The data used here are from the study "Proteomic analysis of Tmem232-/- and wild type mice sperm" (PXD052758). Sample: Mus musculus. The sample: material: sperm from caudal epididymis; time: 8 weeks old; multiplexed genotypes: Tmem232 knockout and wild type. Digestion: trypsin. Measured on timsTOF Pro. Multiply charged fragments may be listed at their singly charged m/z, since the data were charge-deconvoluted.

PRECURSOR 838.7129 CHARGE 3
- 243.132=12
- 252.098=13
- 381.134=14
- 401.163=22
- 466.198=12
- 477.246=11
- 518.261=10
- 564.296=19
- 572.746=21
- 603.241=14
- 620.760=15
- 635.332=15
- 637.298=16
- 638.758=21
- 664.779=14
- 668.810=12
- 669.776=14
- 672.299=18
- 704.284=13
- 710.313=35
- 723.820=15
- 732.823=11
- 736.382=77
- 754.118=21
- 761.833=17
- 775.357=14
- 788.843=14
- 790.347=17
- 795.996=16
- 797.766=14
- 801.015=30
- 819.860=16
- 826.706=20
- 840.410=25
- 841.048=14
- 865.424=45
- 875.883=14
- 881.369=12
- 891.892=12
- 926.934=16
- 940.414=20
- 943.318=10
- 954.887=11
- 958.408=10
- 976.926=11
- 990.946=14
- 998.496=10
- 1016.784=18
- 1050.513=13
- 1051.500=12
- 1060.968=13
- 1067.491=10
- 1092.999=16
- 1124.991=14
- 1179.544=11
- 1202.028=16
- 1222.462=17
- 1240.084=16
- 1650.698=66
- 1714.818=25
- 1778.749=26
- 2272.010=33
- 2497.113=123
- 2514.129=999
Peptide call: LEYEEHKQDYENAETASTQTK - 90%
Modifications: none
Calculated monoisotopic mass: 2513.1194 Da
Mass error: -1.0 ppm
Matched intensity: 61%
Cleavages seen: 8 of 20
Organism: Mus musculus
Observed mass: 2513.117 Da
Marked peaks: 243.132 b2+, 564.296 y5+, 635.332 y6+, 723.820 b11-H2O++, 732.823 b11++, 736.382 y7+, 801.015 y20+++, 865.424 y8+, 881.369 b14-NH3++, 940.414 b15++, 1050.513 y10+, 1060.968 b18-H2O++, 1124.991 b19-H2O++, 1179.544 y11+, 1778.749 b14+, 2272.010 y19+, 2514.129 p+